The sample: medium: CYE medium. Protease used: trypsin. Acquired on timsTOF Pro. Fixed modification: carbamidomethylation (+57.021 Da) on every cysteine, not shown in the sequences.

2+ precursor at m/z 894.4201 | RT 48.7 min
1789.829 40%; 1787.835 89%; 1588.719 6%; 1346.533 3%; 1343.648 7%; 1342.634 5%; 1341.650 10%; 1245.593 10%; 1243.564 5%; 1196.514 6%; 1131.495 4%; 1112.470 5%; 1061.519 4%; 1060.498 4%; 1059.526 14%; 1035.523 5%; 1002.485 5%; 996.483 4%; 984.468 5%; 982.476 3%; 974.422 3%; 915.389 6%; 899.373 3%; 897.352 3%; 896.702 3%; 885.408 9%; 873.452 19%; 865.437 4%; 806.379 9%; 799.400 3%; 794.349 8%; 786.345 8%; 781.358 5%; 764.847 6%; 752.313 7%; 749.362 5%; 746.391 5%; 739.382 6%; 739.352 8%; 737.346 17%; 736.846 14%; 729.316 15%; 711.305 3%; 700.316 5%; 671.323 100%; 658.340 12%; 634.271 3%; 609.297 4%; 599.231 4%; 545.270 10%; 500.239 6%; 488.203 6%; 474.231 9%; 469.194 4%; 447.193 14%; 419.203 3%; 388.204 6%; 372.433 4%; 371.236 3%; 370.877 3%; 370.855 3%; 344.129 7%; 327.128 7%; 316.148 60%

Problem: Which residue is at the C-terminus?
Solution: Arginine (R)

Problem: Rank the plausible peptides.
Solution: SIDMPGQGEGASLASPDR
Reliability: near certain

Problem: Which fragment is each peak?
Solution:
b3 316.148
DMP internal 344.129
b4 447.193
y4 474.231
y5 545.270
y6 658.340
y14^2 671.323
b7-H2O 711.305
b7 729.316
y15^2 736.846
y15^2 M+1 737.346
b8 786.345
y16^2 794.349
y8-NH3 799.400
y9 873.452
p-H2O^2 885.408
b9 915.389
y10-H2O 984.468
y10 1002.485
y11 1059.526
b12-H2O 1112.470
b13 1243.564
y14 1341.650
p 1787.835